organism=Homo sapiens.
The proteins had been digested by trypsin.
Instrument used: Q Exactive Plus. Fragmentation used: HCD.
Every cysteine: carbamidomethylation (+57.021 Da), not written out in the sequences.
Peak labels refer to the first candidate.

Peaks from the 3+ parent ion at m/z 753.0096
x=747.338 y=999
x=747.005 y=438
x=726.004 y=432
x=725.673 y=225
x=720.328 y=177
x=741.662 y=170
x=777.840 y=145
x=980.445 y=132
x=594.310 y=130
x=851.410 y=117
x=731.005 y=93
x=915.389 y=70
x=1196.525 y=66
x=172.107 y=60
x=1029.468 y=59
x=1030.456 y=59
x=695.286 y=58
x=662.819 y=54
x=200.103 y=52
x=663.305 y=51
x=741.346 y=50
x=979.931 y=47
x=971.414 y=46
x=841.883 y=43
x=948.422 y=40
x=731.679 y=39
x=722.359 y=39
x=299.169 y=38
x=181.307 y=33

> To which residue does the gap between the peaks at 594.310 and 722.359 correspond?
The gap amounts to 128.049; the matching residue is glutamine (Q) at residue mass 128.059.

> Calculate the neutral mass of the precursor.
2256.007 Da, calculated as (m/z − 1.00728) × 3.

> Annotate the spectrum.
y6 594.310, y7 +Q 722.359, y8 +E 851.410, y9 +E 980.445, y11 +SE 1196.525, y12++ +K 662.819, y13++ +D 720.328, y14++ +N(deam) 777.840, y15++ +K 841.883, y17++ +EM(ox) 979.931, y18++ +V 1029.468, b2 +QA 200.103, b3 +V 299.169, y17-NH3++ 971.414, b8-H2O 915.389, b12-NH3++ 695.286, a2 172.107, parent-CH4SO+++ 731.679, parent-H2O+++ 747.005, parent-NH3+++ 747.338

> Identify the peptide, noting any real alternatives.
QAVEM(ox)KN(deam)DKSEEEQSSSSVK (confidence 98%)

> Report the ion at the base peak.
The peak at m/z 747.338 belongs to parent-NH3+++, i.e. the whole peptide after loss of ammonia.

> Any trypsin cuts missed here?
Total missed: 2 (after K6 and K9).

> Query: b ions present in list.
b2 and b3.